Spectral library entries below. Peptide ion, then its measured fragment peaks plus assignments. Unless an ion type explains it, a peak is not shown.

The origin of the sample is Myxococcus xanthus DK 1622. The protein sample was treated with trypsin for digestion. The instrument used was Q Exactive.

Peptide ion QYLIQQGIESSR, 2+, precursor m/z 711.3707
101.071=120 (a1) / 136.076=139 (Imm-Y) / 158.093=96 (y1-NH3) /
175.119=346 (y1) / 264.134=365 (a2) / 274.118=386 (b2-H2O) /
275.103=81 (b2-NH3) / 292.129=428 (b2) / 349.182=119 (y3) /
387.201=144 (b3-H2O) / 388.185=159 (b3-NH3) / 405.215=543 (b3) /
478.224=123 (y4) / 500.291=83 (b4-H2O) / 648.332=606 (y6) /
702.362=329 (prec-H2O²⁺) / 759.352=132 (y7-NH3) / 776.387=601 (y7) /
887.427=94 (y8-NH3) / 904.451=1000 (y8) / 1017.537=453 (y9) /
1130.618=619 (y10)
Match confidence: 0.99

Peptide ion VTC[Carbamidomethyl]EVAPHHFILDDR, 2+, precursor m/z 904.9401
133.043=146 (Imm-C(cam)) / 175.119=425 (y1) / 201.123=81 (b2) /
235.119=113 (int. PH) / 262.086=98 (int. TC[Carbamidomethyl]) / 290.081=221 (int. C[Carbamidomethyl]E) /
290.146=920 (y2) / 343.144=178 (b3-H2O) / 361.155=146 (b3) /
389.148=156 (int. C[Carbamidomethyl]EV) / 391.128=138 (int. TC[Carbamidomethyl]E) / 405.173=121 (y3) /
472.189=70 (b4-H2O) / 490.197=363 (b4) / 518.255=108 (y4) /
526.767=84 (y8²⁺) / 575.294=143 (y9²⁺) / 589.265=109 (b5) /
610.810=86 (y10²⁺) / 631.340=106 (y5) / 632.332=92 (int. PHHFI) /
778.411=251 (y6) / 804.881=105 (y13²⁺) / 855.411=103 (y14²⁺) /
895.935=76 (prec-H2O²⁺) / 915.467=288 (y7) / 1031.470=79 (b9) /
1052.529=99 (y8) / 1149.579=1000 (y9) / 1220.618=360 (y10) /
1319.687=170 (y11) / 1448.726=66 (y12) / 1519.734=126 (b13) /
1520.735=130 (b13+i) / 1634.756=71 (b14)
Match confidence: 0.99

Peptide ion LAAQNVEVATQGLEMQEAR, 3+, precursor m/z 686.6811
143.118=191 (int. VA-CO) / 157.133=225 (a2) / 158.093=108 (y1-NH3) /
171.113=254 (int. VA) / 175.119=309 (y1) / 185.129=292 (b2) /
230.113=129 (int. TQ) / 246.156=364 (y2) / 375.198=162 (y3) /
503.257=272 (y4) / 522.250=103 (y9-H2O²⁺) / 597.334=106 (b6) /
634.297=588 (y5) / 709.354=100 (b7-NH3) / 726.377=239 (b7) /
763.341=828 (y6) / 825.441=126 (b8) / 876.422=294 (y7) /
933.444=1000 (y8) / 1044.472=140 (y9-NH3) / 1061.509=236 (y9) /
1162.547=129 (y10)
Match confidence: 0.99

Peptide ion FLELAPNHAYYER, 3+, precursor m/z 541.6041
120.081=1000 (Imm-F) / 136.076=50 (Imm-Y) / 157.134=42 (int. LA-CO) /
175.119=181 (y1) / 185.129=39 (int. LA) / 212.103=74 (int. PN) /
215.139=190 (int. LE-CO) / 233.165=548 (a2) / 243.134=202 (int. LE) /
261.160=148 (b2) / 356.219=37 (int. LEL) / 390.203=33 (b3) /
419.695=118 (y6²⁺) / 467.223=44 (y3) / 476.718=46 (y7²⁺) /
516.732=124 (y8-NH3²⁺) / 525.244=326 (y8²⁺) / 560.762=158 (y9²⁺) /
630.288=129 (y4) / 672.817=59 (y11-H2O²⁺) / 681.825=45 (y11²⁺) /
701.325=167 (y5) / 838.383=121 (y6) / 952.426=67 (y7) /
1049.480=230 (y8) / 1120.514=41 (y9)
Match confidence: 0.99

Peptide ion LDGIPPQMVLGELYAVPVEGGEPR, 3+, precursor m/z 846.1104
175.119=135 (y1) / 197.129=102 (int. VP) / 201.124=59 (a2) /
229.119=79 (b2) / 272.172=205 (y2) / 286.140=290 (b3) /
323.172=65 (int. PPQ) / 371.229=202 (a4) / 383.192=34 (int. DGIP) /
399.225=133 (b4) / 420.713=112 (y8²⁺) / 515.260=111 (y5) /
553.281=90 (int. PPQMV) / 644.297=155 (y6) / 666.366=69 (int. PPQMVL) /
743.370=59 (y7) / 840.421=1000 (y8) / 852.425=158 (b8) /
939.490=101 (y9) / 1010.527=78 (y10) / 1069.555=77 (y20²⁺) /
1173.588=104 (y11) / 1250.641=110 (b12) / 1363.734=100 (b13)
Match confidence: 0.99